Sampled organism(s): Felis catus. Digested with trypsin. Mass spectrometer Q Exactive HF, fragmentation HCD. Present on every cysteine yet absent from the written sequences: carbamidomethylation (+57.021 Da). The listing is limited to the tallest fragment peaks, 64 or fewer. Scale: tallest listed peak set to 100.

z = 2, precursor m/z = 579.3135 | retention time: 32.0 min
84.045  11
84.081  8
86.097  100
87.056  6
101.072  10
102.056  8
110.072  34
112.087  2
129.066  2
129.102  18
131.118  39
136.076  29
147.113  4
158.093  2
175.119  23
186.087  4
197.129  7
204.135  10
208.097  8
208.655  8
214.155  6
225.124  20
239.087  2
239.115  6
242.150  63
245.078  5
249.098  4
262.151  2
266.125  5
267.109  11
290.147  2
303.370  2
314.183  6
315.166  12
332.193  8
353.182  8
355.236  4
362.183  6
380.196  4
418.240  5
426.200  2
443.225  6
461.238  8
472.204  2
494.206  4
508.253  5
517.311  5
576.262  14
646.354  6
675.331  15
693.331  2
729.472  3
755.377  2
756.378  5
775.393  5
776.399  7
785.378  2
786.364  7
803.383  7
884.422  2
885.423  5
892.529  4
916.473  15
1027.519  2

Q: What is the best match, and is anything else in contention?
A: LQIQVDEQGK
Estimated probability: 0.99

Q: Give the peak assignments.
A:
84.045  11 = Imm-E-H2O
84.081  8 = Imm-K-NH3
86.097  100 = Imm-L/I
87.056  6 = ?
101.072  10 = Imm-Q
102.056  8 = Imm-E
110.072  34 = ?
112.087  2 = ?
129.066  2 = ?
129.102  18 = y1-H2O
131.118  39 = ?
136.076  29 = ?
147.113  4 = y1
158.093  2 = internal QG-CO
175.119  23 = ?
186.087  4 = internal QG
197.129  7 = ?
204.135  10 = y2
208.097  8 = ?
208.655  8 = ?
214.155  6 = a2
225.124  20 = b2-NH3
239.087  2 = ?
239.115  6 = ?
242.150  63 = b2
245.078  5 = internal DE
249.098  4 = ?
262.151  2 = ?
266.125  5 = ?
267.109  11 = ?
290.147  2 = ?
303.370  2 = ?
314.183  6 = y3-H2O
315.166  12 = y3-NH3
332.193  8 = y3
353.182  8 = ?
355.236  4 = b3
362.183  6 = ?
380.196  4 = ?
418.240  5 = ?
426.200  2 = ?
443.225  6 = y4-H2O
461.238  8 = y4
472.204  2 = internal QVDE
494.206  4 = ?
508.253  5 = ?
517.311  5 = ?
576.262  14 = y5
646.354  6 = ?
675.331  15 = y6
693.331  2 = ?
729.472  3 = ?
755.377  2 = ?
756.378  5 = ?
775.393  5 = ?
776.399  7 = ?
785.378  2 = y7-H2O
786.364  7 = y7-NH3
803.383  7 = y7
884.422  2 = ?
885.423  5 = ?
892.529  4 = ?
916.473  15 = y8
1027.519  2 = ?

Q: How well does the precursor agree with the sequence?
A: The m/z calculates to 579.3117, so the error is +3.1 ppm.

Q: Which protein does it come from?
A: NIF system FeS cluster assembly NifU N-terminal domain-containing protein (ISCU, A0ABI8A817), residues 75 to 84.

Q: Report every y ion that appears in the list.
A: y1, y2, y3, y4, y5, y6, y7 and y8.